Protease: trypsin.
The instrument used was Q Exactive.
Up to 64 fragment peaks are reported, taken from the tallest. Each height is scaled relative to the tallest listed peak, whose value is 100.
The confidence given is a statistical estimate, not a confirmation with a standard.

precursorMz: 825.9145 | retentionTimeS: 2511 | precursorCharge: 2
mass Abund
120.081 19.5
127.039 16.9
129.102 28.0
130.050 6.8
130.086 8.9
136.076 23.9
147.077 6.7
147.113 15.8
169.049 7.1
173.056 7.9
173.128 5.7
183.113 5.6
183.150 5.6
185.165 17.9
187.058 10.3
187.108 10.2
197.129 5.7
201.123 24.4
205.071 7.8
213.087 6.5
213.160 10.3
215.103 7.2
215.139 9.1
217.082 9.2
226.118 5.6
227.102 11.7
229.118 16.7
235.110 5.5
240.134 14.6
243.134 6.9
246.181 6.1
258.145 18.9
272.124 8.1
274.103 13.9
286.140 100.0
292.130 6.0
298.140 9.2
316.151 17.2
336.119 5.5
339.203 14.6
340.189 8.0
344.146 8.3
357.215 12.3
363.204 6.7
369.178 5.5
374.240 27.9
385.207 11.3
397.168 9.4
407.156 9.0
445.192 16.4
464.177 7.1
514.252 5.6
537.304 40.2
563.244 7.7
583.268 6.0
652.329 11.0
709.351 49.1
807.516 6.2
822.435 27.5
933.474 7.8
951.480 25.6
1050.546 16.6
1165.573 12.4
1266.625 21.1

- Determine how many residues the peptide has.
  Peptide length = 16 residues.

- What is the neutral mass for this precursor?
  Result 1649.814 Da; calc: (m/z − 1.00728) × 2.

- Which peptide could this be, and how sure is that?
  GDLVTDVEIGDYAGVK - 99%

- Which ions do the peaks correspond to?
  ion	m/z
y1-H2O	129.102
y1-NH3	130.086
immonium Y	136.076
y1	147.113
b2	173.056
internal VT-CO	173.128
internal VT-H2O	183.113
internal LV-CO	185.165
internal DV-CO	187.108
internal VT	201.123
internal LV	213.160
internal DV	215.103
internal EI-CO	215.139
internal TD	217.082
internal DL	229.118
internal YA	235.110
internal EI	243.134
y2	246.181
a3	258.145
b3	286.140
internal YAG	292.130
internal VTD-H2O	298.140
internal VTD	316.151
internal GDY	336.119
internal DVE	344.146
y4-NH3	357.215
y4	374.240
b4	385.207
internal GDYA	407.156
internal TDVE	445.192
y5	537.304
b6-H2O	583.268
y6	652.329
y7	709.351
y8	822.435
y9-H2O	933.474
y9	951.480
y10	1050.546
y11	1165.573
y12	1266.625

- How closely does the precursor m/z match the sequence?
  Calculated m/z: 825.9147; error: -0.2 ppm.

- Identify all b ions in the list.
  b2, b3 and b4.

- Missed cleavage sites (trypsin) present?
  It has none.